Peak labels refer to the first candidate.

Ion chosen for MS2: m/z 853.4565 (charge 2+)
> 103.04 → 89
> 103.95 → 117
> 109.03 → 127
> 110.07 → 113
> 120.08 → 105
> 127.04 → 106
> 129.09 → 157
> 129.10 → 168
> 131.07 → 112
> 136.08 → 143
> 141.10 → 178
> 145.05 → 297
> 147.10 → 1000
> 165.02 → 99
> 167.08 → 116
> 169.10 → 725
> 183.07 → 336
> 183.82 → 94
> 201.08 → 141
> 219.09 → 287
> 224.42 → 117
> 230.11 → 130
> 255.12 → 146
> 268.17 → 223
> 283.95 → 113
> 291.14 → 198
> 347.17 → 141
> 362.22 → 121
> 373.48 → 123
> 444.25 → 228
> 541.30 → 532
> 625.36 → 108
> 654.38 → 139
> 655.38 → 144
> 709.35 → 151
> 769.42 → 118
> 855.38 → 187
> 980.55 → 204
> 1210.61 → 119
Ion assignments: b2 at 169.10, y5 at 541.30, y4 at 444.25, b3 at 268.17, a2 at 141.10, y1-H2O at 129.10, b7-H2O at 709.35, y6 at 654.38, y7 at 769.42
Sequences that fit: {"PAVTQTEPLDLPPEAK": "90%"}
Calculated mass: 1704.8934 Da | Matched intensity: 32% | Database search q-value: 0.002 | Measured neutral mass: 1704.898 Da | Order not shown by the fragments: P1-A2, T4-L9, P13-K16

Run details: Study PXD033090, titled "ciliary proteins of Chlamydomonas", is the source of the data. Species of origin: Chlamydomonas reinhardtii. Recorded for this sample: strain: 21gr (CC-1690, mt+); genotype: wild type; material: cilia. The peptides come from proteins digested with trypsin. These are HCD spectra acquired on Q Exactive HF.